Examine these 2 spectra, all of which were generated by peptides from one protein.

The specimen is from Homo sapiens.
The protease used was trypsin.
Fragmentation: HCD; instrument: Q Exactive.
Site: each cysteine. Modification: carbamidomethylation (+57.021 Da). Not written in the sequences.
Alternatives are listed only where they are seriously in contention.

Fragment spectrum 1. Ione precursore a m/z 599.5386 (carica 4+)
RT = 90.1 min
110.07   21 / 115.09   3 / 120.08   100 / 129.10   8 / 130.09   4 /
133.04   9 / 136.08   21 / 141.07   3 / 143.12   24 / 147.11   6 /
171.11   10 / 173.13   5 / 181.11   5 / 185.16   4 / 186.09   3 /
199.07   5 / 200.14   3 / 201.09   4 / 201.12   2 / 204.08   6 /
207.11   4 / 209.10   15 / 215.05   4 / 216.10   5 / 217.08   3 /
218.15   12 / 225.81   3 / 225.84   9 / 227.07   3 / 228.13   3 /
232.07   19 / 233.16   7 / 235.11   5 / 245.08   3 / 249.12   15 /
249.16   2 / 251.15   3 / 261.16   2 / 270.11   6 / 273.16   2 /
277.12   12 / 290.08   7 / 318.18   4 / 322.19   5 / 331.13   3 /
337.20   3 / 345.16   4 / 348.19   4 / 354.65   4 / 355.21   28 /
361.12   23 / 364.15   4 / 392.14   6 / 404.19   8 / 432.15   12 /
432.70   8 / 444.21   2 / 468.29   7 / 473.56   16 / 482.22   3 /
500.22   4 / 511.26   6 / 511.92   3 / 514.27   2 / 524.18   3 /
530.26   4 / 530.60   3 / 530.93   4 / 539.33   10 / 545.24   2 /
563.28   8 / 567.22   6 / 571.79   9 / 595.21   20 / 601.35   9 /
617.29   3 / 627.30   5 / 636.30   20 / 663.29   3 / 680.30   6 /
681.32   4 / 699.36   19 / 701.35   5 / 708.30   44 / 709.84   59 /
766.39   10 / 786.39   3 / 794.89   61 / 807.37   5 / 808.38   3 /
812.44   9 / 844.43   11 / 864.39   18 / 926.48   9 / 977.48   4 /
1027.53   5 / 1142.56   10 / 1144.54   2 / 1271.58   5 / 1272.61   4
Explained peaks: 110.07 -> immonium H | 120.08 -> immonium F | 129.10 -> y(1)-H2O | 130.09 -> y(1)-NH3 | 133.04 -> immonium C(cam) | 136.08 -> immonium Y | 143.12 -> int. GL-CO | 147.11 -> y(1) | 171.11 -> int. GL | 181.11 -> int. HA-CO | 199.07 -> int. DT-H2O | 200.14 -> y(2)-H2O | 201.09 -> int. EA | 201.12 -> y(2)-NH3 | 204.08 -> a(2) | 207.11 -> int. AY-CO | 209.10 -> int. HA | 216.10 -> int. TN | 217.08 -> int. DT | 218.15 -> y(2) | 227.07 -> int. ED-H2O | 228.13 -> int. NL | 232.07 -> b(2) | 233.16 -> int. LF-CO | 235.11 -> int. AY | 245.08 -> int. ED | 249.12 -> int. FE-CO | 251.15 -> int. IH | 261.16 -> int. LF | 277.12 -> int. FE | 290.08 -> int. CE | 318.18 -> int. GLF | 322.19 -> int. AIH | 331.13 -> int. DTN | 337.20 -> y(3)-H2O | 345.16 -> int. LCA | 348.19 -> int. AYL | 355.21 -> y(3) | 361.12 -> b(3) | 364.15 -> int. EAY | 392.14 -> int. FED | 432.15 -> b(4) | 444.21 -> int. DTNL | 468.29 -> y(4) | 473.56 -> y(12)(3+) | 482.22 -> int. CAIH | 511.26 -> y(13)(3+) | 514.27 -> y(9)(2+) | 524.18 -> int. CEAY | 530.26 -> y(14)(3+) | 539.33 -> y(5) | 563.28 -> y(15)(3+) | 567.22 -> a(5) | 571.79 -> y(10)(2+) | 595.21 -> b(5) | 627.30 -> y(11)-H2O(2+) | 636.30 -> y(11)(2+) | 680.30 -> a(6) | 699.36 -> y(6) | 708.30 -> b(6) | 709.84 -> y(12)(2+) | 766.39 -> y(13)(2+) | 794.89 -> y(14)(2+) | 807.37 -> b(7) | 812.44 -> y(7) | 844.43 -> y(15)(2+) | 864.39 -> b(8) | 926.48 -> y(8) | 977.48 -> b(9) | 1027.53 -> y(9) | 1142.56 -> y(10)
Interpretation: ACEAYLVGLFEDTNLCAIHAK (prob. 0.99)

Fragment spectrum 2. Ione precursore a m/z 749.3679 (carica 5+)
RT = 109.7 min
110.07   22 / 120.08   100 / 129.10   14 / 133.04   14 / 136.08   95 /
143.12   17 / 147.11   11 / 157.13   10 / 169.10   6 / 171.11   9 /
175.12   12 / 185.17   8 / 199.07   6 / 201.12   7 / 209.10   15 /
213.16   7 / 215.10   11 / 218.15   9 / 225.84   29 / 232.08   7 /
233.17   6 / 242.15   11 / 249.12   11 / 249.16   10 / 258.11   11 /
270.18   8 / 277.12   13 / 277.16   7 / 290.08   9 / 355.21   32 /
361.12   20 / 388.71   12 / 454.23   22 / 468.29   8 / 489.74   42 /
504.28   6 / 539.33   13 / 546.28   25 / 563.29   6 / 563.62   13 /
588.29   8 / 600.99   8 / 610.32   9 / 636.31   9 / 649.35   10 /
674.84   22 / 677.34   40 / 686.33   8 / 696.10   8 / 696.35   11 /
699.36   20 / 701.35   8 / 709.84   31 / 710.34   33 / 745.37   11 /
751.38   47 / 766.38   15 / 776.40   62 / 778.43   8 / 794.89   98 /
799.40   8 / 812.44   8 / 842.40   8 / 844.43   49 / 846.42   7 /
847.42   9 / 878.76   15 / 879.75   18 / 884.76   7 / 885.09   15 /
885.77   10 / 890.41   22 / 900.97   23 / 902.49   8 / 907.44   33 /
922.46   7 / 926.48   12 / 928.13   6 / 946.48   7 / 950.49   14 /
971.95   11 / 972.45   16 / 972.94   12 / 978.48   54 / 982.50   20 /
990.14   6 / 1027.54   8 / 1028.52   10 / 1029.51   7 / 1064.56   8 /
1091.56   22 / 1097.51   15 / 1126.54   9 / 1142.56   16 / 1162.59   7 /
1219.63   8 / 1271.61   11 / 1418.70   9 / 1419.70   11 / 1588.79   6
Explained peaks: 110.07 -> immonium H | 120.08 -> immonium F | 129.10 -> y(1)-H2O | 133.04 -> immonium C(cam) | 136.08 -> immonium Y | 143.12 -> int. AV-CO | 147.11 -> y(1) | 171.11 -> int. AV | 185.17 -> int. LV-CO | 201.12 -> y(2)-NH3 | 209.10 -> int. HA | 213.16 -> int. LV | 218.15 -> y(2) | 232.08 -> int. AC | 242.15 -> int. LQ | 249.12 -> int. FE-CO | 249.16 -> int. YL-CO | 258.11 -> int. QE | 270.18 -> int. LVG | 277.12 -> int. FE | 277.16 -> int. YL | 290.08 -> int. CE | 355.21 -> y(3) | 361.12 -> int. EAC | 388.71 -> b(7)(2+) | 454.23 -> b(8)(2+) | 468.29 -> y(4) | 489.74 -> b(9)(2+) | 539.33 -> y(5) | 546.28 -> b(10)(2+) | 563.29 -> y(15)(3+) | 588.29 -> b(5)-H2O | 600.99 -> y(16)(3+) | 610.32 -> b(11)(2+) | 636.31 -> y(11)(2+) | 649.35 -> a(6) | 674.84 -> b(12)(2+) | 677.34 -> b(6) | 699.36 -> y(6) | 701.35 -> b(13)-H2O(2+) | 709.84 -> y(12)(2+) | 710.34 -> y(12)(2+) M+1 | 766.38 -> y(13)(2+) | 776.40 -> b(7) | 794.89 -> y(14)(2+) | 812.44 -> y(7) | 844.43 -> y(15)(2+) | 884.76 -> y(23)(3+) | 885.09 -> y(23)(3+) M+1 | 890.41 -> b(16)(2+) | 900.97 -> y(16)(2+) | 907.44 -> b(8) | 922.46 -> y(24)(3+) | 926.48 -> y(8) | 950.49 -> a(9) | 971.95 -> b(17)(2+) | 972.45 -> b(17)(2+) M+1 | 978.48 -> b(9) | 982.50 -> y(17)(2+) | 1027.54 -> y(9) | 1091.56 -> b(10) | 1097.51 -> b(20)-H2O(2+) | 1142.56 -> y(10) | 1219.63 -> b(11) | 1271.61 -> y(11) | 1418.70 -> y(12) | 1419.70 -> b(13) | 1588.79 -> y(14)
Interpretation: RFQSSAVMALQEACEAYLVGLFEDTNLCAIHAK (prob. 0.99)

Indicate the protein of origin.
Histone H3.1 (H3C1, P68431).

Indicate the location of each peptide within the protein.
RFQSSAVMALQEACEAYLVGLFEDTNLCAIHAK (84-116), ACEAYLVGLFEDTNLCAIHAK (96-116).

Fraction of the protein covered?
The protein has 136 residues and they cover 33 of them (24%).